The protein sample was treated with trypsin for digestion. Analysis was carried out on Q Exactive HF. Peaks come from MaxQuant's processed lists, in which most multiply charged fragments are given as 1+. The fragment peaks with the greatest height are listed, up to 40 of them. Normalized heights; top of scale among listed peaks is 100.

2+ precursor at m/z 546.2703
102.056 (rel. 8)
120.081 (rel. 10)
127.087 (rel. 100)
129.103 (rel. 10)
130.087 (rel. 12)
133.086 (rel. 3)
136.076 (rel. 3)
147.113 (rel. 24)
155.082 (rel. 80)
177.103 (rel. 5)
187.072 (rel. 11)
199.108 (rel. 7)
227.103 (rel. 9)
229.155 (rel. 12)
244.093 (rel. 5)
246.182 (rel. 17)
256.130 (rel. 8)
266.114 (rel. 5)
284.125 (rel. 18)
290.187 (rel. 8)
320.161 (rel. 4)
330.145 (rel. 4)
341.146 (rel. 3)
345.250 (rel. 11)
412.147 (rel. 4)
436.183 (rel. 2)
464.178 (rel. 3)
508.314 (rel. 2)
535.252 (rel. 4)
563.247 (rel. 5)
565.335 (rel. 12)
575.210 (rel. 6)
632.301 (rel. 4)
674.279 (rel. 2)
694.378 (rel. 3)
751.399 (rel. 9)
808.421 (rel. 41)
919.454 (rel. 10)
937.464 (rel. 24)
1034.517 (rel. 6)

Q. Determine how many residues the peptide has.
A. Residues: 11.

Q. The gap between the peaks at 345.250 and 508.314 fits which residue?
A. gap=163.064; residue=tyrosine (Y); residue mass=163.063

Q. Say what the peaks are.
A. y1 +K (147.113), y2 +V (246.182), y3 +V (345.250), y4 +Y (508.314), y5 +G (565.335), y6 +E (694.378), y7 +G (751.399), y8 +G (808.421), y9 +E (937.464), y10 +P (1034.517), b2 +GP (155.082), b3 +E (284.125), b4 +G (341.146), y1-H2O (129.103), y1-NH3 (130.087), y2-NH3 (229.155), y9-H2O (919.454), b3-H2O (266.114), a2 (127.087), a3 (256.130), int(EG) (187.072), int(PE-CO) (199.108), int(PE) (227.103), int(EGG) (244.093), int(GYV) (320.161), imm. E (102.056), imm. Y (136.076)

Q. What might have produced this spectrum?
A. {"GPEGGEGYVVK": 0.99}

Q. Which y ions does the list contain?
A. y1, y2, y3, y4, y5, y6, y7, y8, y9 and y10.

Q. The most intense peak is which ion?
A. m/z 127.087 is due to a2, that is, the first 2 residues (GP), charge 1+, minus CO.